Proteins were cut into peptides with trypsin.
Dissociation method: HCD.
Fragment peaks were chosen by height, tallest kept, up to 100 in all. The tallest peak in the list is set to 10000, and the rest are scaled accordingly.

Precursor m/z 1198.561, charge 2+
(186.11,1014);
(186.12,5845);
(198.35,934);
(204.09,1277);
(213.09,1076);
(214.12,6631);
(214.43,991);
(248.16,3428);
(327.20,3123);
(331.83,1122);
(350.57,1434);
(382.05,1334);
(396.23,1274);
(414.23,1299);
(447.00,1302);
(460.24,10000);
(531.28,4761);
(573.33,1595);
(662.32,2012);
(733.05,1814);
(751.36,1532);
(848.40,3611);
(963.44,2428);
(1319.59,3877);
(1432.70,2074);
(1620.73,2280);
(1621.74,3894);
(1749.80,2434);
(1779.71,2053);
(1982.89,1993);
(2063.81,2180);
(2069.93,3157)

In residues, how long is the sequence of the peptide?
Residue count: 21.

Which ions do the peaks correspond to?
ion	m/z
y2	248.16
y4	460.24
y5	531.28
y6	662.32
y7	848.40
y8	963.44
y11	1319.59
y14	1620.73
y17	1982.89
y18	2069.93
b2	214.12
b3	327.20
b4	414.23
b4-H2O	396.23
a2	186.12
internal-PD	213.09
y14 M+1	1621.74

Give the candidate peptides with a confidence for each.
1. NVISSFQGMIDQLDWMAPDTK: very likely

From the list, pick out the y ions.
y2, y4, y5, y6, y7, y8, y11, y14, y17 and y18.

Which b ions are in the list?
b2, b3 and b4.

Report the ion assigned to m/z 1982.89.
The ion observed at m/z 1982.89 is y17. It represents the last 17 residues (SFQGMIDQLDWMAPDTK), charge 1+.